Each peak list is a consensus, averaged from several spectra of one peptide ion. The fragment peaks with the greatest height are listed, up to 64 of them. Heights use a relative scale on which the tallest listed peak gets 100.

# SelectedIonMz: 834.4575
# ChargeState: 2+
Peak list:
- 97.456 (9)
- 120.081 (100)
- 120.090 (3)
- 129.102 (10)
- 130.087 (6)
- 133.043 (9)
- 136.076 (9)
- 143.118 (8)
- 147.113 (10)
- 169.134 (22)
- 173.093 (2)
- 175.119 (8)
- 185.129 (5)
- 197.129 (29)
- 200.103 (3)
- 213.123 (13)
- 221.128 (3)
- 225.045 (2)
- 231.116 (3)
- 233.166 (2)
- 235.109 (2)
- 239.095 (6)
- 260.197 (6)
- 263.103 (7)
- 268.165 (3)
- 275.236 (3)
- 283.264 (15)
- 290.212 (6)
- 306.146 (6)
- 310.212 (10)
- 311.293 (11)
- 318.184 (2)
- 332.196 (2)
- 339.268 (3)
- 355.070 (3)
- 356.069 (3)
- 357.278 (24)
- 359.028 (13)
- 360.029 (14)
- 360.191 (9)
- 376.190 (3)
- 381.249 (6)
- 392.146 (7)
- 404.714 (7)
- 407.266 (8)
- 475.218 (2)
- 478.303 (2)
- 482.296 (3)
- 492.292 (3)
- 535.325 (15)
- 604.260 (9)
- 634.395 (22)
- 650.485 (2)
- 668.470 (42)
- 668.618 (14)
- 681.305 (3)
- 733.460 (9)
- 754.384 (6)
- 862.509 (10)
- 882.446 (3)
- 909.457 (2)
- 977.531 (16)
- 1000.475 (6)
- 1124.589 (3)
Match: IIM(ox)GLFDEVVGAFLK
Est. probability: 0.99
Other candidates: -
Modifications: oxidation on M3; Explained intensity: 39%; Backbone bonds with an ion: 9 of 14
Explained peaks: {"147.113": "y1", "260.197": "y2", "407.266": "y3", "478.303": "y4", "535.325": "y5", "634.395": "y6", "733.460": "y7", "862.509": "y8", "977.531": "y9", "129.102": "y1-H2O", "130.087": "y1-NH3", "310.212": "b3-CH4SO", "318.184": "internal GLF", "332.196": "internal AFL", "376.190": "internal LFD", "392.146": "internal FDE", "120.081": "imm(F)"}

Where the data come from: The sample analysed here came from Escherichia coli. Which fragmentation method? HCD.